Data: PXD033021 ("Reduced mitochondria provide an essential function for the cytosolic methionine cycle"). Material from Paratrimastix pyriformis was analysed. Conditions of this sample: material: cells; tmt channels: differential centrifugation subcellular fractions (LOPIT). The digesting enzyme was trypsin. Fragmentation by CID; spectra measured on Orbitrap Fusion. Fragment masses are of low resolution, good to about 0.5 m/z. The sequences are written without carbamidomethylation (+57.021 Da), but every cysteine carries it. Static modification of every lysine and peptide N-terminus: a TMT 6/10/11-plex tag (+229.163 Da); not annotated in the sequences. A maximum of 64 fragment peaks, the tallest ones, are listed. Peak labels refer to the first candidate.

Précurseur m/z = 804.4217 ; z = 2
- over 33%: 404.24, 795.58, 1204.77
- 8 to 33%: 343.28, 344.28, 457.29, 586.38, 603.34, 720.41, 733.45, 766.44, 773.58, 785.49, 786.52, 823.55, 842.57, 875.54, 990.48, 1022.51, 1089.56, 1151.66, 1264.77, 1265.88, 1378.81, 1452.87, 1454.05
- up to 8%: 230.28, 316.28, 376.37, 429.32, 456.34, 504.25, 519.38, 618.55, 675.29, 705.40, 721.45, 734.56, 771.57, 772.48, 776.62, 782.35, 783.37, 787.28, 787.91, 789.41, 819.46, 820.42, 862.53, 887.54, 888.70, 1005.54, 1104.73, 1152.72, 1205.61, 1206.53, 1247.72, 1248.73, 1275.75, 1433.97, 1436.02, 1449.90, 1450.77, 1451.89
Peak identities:
404.24: y4
519.38: y5
618.55: y6
875.54: y8
1022.51: y9
1151.66: y10
1264.77: y11
344.28: b1
457.29: b2
586.38: b3
733.45: b4
990.48: b6
1089.56: b7
1204.77: b8
1275.75: b9
1005.54: y9-17
429.32: a2
705.40: a4
776.62: a5
795.58: precursor-18(2+)
734.56: b4 M+1
1152.72: y10 M+1
1205.61: b8 M+1
1265.88: y11 M+1
Interpretation: NIEFAWVDAGTR (high)
Monoisotopic mass: 1606.8306 Da; Matched intensity: 63%; Bonds covered: 8 of 11; Organism: Paratrimastix pyriformis; Precursor neutral mass: 1606.829 Da; Peptide ends: one end was not made by the enzyme; Stretches of unproven order: A5-W6, G10-R12